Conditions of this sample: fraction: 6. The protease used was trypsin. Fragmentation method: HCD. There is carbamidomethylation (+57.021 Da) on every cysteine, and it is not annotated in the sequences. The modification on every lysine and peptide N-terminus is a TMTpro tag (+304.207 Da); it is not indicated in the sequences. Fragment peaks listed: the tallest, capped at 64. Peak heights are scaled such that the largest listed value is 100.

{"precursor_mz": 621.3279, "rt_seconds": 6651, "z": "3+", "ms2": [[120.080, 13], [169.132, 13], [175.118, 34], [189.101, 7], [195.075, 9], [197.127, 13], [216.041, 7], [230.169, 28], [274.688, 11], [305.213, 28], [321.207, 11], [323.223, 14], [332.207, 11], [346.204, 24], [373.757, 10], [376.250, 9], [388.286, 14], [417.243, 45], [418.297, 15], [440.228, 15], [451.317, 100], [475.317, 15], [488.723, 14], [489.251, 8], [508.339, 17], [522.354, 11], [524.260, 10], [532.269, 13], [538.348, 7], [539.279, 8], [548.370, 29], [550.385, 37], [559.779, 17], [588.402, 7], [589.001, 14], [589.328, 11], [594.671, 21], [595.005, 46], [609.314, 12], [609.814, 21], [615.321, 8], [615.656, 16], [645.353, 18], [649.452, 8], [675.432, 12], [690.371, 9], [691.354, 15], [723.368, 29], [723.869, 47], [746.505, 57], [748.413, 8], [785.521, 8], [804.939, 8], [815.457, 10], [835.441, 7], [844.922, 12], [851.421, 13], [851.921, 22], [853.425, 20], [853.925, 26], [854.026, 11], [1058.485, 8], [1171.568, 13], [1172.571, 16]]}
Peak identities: 723.869 is b9++ iso1 | 417.243 is y3 | 175.118 is y1 | 723.368 is b9++ | 305.213 is tag ion | 346.204 is b3++ | 645.353 is y5 | 559.779 is b6++ | 1172.571 is y9 iso1 | 615.656 is precursor-NH3+++ | 1171.568 is y9 | 532.269 is y4 | 609.314 is b7++ | 815.457 is y7 | 524.260 is b5++ | 615.321 is precursor-H2O+++ | 1058.485 is y8 | 216.041 is Imm-Y(ph)
Shortlist:
1. RTELY(ph)AVIDIER: near certain
Mods: phosphorylation on Y5 | Monoisotopic mass: 1860.9671 Da | Precursor mass error: -2.8 ppm | Share of listed intensity explained: 31% | Bonds covered: 8 of 11 | Neutral mass: 1860.962 Da | Stretches of unproven order: R1-E3, I10-E11